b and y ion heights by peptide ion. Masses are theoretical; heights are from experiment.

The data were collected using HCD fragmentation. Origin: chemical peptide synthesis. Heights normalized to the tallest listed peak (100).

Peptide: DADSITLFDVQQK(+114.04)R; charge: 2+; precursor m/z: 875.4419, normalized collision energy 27
175.119 <7> = y1
187.071 <5> = b2
302.098 <9> = b3
389.130 <26> = b4
417.257 <9> = y2
502.214 <11> = b5
517.773 <4> = y7^2
545.315 <15> = y3
574.315 <2> = y8^2
603.262 <19> = b6
624.838 <10> = y9^2
673.374 <26> = y4
681.380 <4> = y10^2
716.346 <7> = b7
724.896 <5> = y11^2
772.442 <22> = y5
782.410 <4> = y12^2
863.415 <4> = b8
887.469 <53> = y6
978.441 <3> = b9
1034.538 <100> = y7
1077.510 <3> = b10
1147.622 <41> = y8
1248.670 <88> = y9
1333.627 <2> = b12
1361.754 <8> = y10
1448.786 <2> = y11

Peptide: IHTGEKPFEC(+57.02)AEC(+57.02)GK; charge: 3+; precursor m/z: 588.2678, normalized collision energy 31
147.113 <6> = y1
204.134 <11> = y2
251.150 <91> = b2
352.198 <10> = b3
362.641 <2> = y6^2
364.165 <22> = y3
493.208 <7> = y4
520.264 <3> = b9^2
538.262 <4> = b5
549.223 <18> = y9^2
564.245 <12> = y5
600.279 <1> = b10^2
613.271 <15> = y10^2
635.798 <2> = b11^2
666.357 <3> = b6
677.792 <3> = y11^2
700.319 <2> = b12^2
706.303 <21> = y12^2
724.275 <23> = y6
756.827 <100> = y13^2
808.845 <1> = b14^2
825.356 <5> = y14^2
853.318 <15> = y7
1000.386 <10> = y8
1097.439 <56> = y9
1225.534 <2> = y10

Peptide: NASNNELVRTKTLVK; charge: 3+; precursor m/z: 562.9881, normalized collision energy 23
147.113 <2> = y1
186.087 <21> = b2
273.119 <1> = b3
593.880 <1> = y10^2
650.901 <4> = y11^2
707.922 <16> = y12^2
751.438 <100> = y13^2
770.926 <1> = b14^2
786.957 <10> = y14^2

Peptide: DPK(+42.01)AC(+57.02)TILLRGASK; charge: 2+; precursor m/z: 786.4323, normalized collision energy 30
147.113 <4> = y1
213.087 <1> = b2
234.145 <6> = y2
362.203 <6> = y4
383.193 <39> = b3
454.230 <20> = b4
471.242 <5> = b8^2
518.305 <11> = y5
559.821 <1> = y10^2
614.260 <4> = b5
631.389 <8> = y6
634.345 <1> = b11^2
669.864 <1> = b12^2
680.392 <9> = y12^2
713.380 <2> = b13^2
715.308 <1> = b6
728.919 <100> = y13^2
744.473 <14> = y7
857.557 <9> = y8
958.604 <12> = y9
1054.560 <1> = b9
1118.635 <31> = y10
1189.672 <36> = y11
1210.661 <1> = b10
1338.720 <3> = b12
1359.778 <5> = y12
1425.752 <2> = b13

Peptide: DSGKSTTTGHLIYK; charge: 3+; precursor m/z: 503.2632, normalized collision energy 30
147.113 <100> = y1
203.066 <21> = b2
310.176 <53> = y2
337.205 <32> = y5^2
365.716 <21> = y6^2
388.183 <5> = b4
416.240 <21> = y7^2
423.260 <26> = y3
466.764 <16> = y8^2
486.723 <89> = b10^2
536.344 <42> = y4
543.265 <84> = b11^2
560.803 <47> = y10^2
576.262 <11> = b6
599.807 <37> = b12^2
624.851 <16> = y11^2
653.362 <42> = y12^2
673.403 <11> = y5
677.310 <37> = b7
681.338 <11> = b13^2
696.878 <11> = y13^2
730.425 <42> = y6
831.472 <21> = y7
835.379 <11> = b9
932.520 <16> = y8
972.438 <5> = b10

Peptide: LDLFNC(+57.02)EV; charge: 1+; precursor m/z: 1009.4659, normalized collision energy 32
229.118 <77> = b2
342.202 <100> = b3
407.159 <56> = y3
489.271 <17> = b4
521.202 <19> = y4
603.314 <37> = b5
668.271 <9> = y5
763.344 <25> = b6

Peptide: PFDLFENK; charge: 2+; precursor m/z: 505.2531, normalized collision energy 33
147.113 <38> = y1
245.128 <62> = b2
261.156 <75> = y2
360.155 <89> = b3
390.198 <33> = y3
473.239 <27> = b4
537.267 <42> = y4
620.308 <6> = b5
650.351 <41> = y5
749.350 <9> = b6
765.378 <98> = y6
912.446 <100> = y7

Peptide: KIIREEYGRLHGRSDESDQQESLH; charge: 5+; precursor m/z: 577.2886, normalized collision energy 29
156.077 <63> = y1
269.161 <8> = y2
307.151 <3> = y5^2
356.193 <20> = y3
371.180 <1> = y6^2
485.235 <30> = y4
604.327 <5> = b15^3
613.294 <13> = y5
647.341 <4> = b16^3
676.352 <7> = b17^3
705.326 <5> = y18^3
714.694 <100> = b18^3
741.353 <3> = y6
757.381 <59> = b19^3
800.067 <13> = b20^3
843.081 <6> = b21^3
872.092 <6> = b22^3

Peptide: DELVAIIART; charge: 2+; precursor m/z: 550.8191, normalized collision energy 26
120.066 <2> = y1
245.077 <53> = b2
276.167 <5> = y2
347.204 <12> = y3
358.161 <69> = b3
428.784 <2> = y8^2
457.229 <25> = b4
460.288 <25> = y4
491.290 <2> = b9^2
528.266 <15> = b5
573.372 <32> = y5
641.350 <7> = b6
644.409 <100> = y6
743.477 <43> = y7
754.435 <1> = b7
856.561 <13> = y8
981.573 <2> = b9

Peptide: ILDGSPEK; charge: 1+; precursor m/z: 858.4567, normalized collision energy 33
147.113 <13> = y1
276.155 <8> = y2
373.208 <100> = y3
460.240 <15> = y4
486.256 <4> = b5
517.262 <34> = y5
632.289 <19> = y6
712.351 <3> = b7
745.373 <8> = y7